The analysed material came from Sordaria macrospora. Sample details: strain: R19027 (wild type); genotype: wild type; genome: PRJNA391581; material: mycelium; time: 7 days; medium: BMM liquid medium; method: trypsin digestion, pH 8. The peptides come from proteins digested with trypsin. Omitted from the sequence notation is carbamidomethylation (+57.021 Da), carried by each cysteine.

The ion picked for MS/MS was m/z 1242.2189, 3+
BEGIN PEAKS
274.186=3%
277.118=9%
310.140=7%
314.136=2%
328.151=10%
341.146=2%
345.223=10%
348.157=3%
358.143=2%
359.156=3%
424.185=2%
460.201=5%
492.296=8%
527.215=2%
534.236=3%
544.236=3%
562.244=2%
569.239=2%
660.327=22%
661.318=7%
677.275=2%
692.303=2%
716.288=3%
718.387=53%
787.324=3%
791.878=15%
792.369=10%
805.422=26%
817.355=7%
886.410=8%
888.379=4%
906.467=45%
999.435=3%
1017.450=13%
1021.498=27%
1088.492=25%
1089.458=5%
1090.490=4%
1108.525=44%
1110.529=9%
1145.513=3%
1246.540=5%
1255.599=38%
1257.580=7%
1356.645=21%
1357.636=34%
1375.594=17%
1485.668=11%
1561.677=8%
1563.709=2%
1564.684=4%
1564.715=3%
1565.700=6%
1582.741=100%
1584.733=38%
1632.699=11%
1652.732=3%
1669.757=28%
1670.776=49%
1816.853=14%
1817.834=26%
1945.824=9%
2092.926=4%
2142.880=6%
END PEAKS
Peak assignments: 274.186 (y2+), 345.223 (y3+), 492.296 (y4+), 718.387 (y6+), 805.422 (y7+), 906.467 (y8+), 1021.498 (y9+), 1108.525 (y10+), 1255.599 (y11+), 1356.645 (y12+), 1485.668 (y13+), 1582.741 (y14+), 791.878 (y14++), 1669.757 (y15+), 1816.853 (y16+), 2092.926 (y18+), 660.327 (b6+), 886.410 (b8+), 1017.450 (b9+), 1088.492 (b10+), 1145.513 (b11+), 1246.540 (b12+), 1375.594 (b13+), 1561.677 (b14+), 1632.699 (b15+), 1564.715 (y14-H2O+), 1565.700 (y14-NH3+), 1652.732 (y15-NH3+), 999.435 (b9-H2O+), 277.118 (internal-FE), 310.140 (internal-PET-H2O), 314.136 (internal-SPE), 328.151 (internal-PET), 348.157 (internal-AFE), 358.143 (internal-PEM), 359.156 (internal-KDD), 424.185 (internal-FEF), 460.201 (internal-TKDD), 534.236 (internal-EWAF), 677.275 (internal-PETFSD)
Possible identities:
#1 SLTKDDPEMAGTEWAFEFSPETFSDTSPEFAVR - fairly confident, 90%
Modifications: none; Calculated monoisotopic mass: 3723.6563 Da; Error: -5.7 ppm; Matched intensity: 72%; From protein: 2-isopropylmalate synthase (SMACR_05453, A0A8S8ZLV2); Location: 163-195